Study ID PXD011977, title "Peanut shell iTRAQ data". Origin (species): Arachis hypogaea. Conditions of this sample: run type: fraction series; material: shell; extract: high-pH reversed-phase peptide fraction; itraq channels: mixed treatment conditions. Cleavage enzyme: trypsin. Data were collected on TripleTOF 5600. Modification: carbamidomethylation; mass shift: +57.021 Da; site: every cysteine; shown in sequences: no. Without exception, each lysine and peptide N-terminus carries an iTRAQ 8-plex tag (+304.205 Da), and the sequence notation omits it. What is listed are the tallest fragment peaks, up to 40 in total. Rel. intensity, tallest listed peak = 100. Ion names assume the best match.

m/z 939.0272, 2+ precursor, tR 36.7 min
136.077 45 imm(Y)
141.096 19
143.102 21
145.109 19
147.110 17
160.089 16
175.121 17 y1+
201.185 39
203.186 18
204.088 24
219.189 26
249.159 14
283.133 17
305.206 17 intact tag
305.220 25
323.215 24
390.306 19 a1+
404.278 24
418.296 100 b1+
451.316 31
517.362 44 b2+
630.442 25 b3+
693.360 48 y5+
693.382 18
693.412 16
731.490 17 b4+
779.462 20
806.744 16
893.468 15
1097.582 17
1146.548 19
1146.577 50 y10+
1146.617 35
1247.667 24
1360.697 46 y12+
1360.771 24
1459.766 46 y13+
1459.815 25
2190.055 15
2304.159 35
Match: LVLTPAAVDYLNQR - 0.90
Modified residues: only the fixed ones | Formula: C78[13C]7H141N22[15N]O24 | Calculated monoisotopic mass: 1876.0725 Da | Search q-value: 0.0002 | Source protein: Large ribosomal subunit protein uL4c (Ahy_B09g095372, A0A444XDM9) | Taxon: Arachis hypogaea | Precursor neutral mass: 1876.040 Da